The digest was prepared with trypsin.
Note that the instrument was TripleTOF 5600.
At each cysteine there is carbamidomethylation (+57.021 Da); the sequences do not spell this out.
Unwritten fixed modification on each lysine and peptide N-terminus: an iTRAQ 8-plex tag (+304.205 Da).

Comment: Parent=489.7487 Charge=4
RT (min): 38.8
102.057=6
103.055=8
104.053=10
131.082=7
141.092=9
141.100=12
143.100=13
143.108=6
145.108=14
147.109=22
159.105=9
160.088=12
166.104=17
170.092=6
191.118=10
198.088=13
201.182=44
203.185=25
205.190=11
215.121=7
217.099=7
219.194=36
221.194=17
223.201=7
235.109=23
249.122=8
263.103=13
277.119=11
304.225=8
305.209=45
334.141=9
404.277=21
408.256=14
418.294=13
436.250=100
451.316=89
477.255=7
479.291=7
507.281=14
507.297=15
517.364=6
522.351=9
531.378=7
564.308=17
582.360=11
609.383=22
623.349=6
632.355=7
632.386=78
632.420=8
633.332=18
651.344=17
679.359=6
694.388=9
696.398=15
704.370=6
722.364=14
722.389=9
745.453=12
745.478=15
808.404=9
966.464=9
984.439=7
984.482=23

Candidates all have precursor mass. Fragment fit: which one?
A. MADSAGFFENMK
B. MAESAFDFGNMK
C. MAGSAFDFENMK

Result: C, MAGSAFDFENMK.

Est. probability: 0.99
Marked peaks:
ion	m/z
b1	436.25
y1	451.32
b7	984.48
b4-H2O	633.33
b4	651.34
b3	564.31
b2	507.30
y3	696.40
a1	408.26
y2	582.36
Imm-M	104.05
b5	722.39
internal AFD	334.14
y4-NH3	808.40
a5	694.39
b7-H2O	966.46
a2	479.29
b5-H2O	704.37
a4	623.35